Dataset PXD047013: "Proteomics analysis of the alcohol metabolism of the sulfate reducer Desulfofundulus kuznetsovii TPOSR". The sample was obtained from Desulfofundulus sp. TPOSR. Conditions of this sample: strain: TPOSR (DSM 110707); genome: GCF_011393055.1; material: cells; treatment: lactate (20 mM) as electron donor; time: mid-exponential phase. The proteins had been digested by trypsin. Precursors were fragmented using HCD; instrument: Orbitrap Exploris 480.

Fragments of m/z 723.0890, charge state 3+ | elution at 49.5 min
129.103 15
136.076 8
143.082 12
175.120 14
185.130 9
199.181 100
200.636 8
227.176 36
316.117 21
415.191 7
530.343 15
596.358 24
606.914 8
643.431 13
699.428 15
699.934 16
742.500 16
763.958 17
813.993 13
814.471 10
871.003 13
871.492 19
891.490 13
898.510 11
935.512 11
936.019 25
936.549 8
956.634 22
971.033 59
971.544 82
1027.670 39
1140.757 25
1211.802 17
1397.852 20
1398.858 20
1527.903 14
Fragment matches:
* 175.120 = y1 +R
* 530.343 = y4 +NKL
* 643.431 = y5 +L
* 742.500 = y6 +V
* 956.634 = y8 +TL
* 1027.670 = y9 +A
* 1140.757 = y10 +L
* 1211.802 = y11 +A
* 1397.852 = y13 +GE
* 699.428 = y13(2+)
* 763.958 = y14(2+) +E
* 871.003 = y16(2+) +DV
* 935.512 = y17(2+) +E
* 971.033 = y18(2+) +A
* 227.176 = b2 +II
* 199.181 = a2
* 185.130 = internal-IA
* 316.117 = internal-AED
* 699.934 = y13(2+) iso1
* 1398.858 = y13 iso1
Match: IIAEDVEGEALATLVLNKLR
Confidence in the match: 99%
Precursor mass error: +8.8 ppm
Matched intensity: 64%
Observed mass: 2166.245 Da
Order not fixed by the main ion series: D5-V6, G8-E9, T13-L14, N17-L19